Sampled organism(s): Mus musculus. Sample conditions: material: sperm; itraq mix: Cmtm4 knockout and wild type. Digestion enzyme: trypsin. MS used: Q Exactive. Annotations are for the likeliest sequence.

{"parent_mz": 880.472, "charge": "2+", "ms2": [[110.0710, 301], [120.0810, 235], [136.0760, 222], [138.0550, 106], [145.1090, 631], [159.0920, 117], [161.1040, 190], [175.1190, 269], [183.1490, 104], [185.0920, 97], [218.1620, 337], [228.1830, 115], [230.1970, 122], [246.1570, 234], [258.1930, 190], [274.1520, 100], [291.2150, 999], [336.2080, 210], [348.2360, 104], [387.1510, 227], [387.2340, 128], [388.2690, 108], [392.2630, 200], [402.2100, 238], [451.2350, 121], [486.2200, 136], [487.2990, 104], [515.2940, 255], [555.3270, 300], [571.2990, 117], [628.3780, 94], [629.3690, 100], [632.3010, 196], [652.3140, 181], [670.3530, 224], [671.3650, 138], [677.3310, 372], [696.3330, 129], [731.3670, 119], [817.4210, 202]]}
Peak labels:
y1 +K[iTRAQ4plex]	291.2150
y2 +T	392.2630
y3 +Y	555.3270
y4 +D	670.3530
y5 +F	817.4210
y7^2 +LV	515.2940
b1 +[iTRAQ4plex]-T	246.1570
b5	632.3010
b6 +V	731.3670
a1	218.1620
internal PS	185.0920
internal PSSD	387.1510
internal PSSDV	486.2200
immonium F	120.0810
immonium Y	136.0760
whole tag	145.1090
Assignment: [iTRAQ4plex]-TPSSDVLVFDYTK[iTRAQ4plex]
Est. probability: 0.99
Modified residues: an iTRAQ 4-plex tag on the N-terminus and an iTRAQ 4-plex tag on K13
Formula: C75[13C]6H126N16[15N]2O25
Theoretical neutral mass: 1758.9284 Da
Intensity explained: 55%
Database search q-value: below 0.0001
Neutral mass: 1758.929 Da
Order taken from the database: P2-D5, L7-V8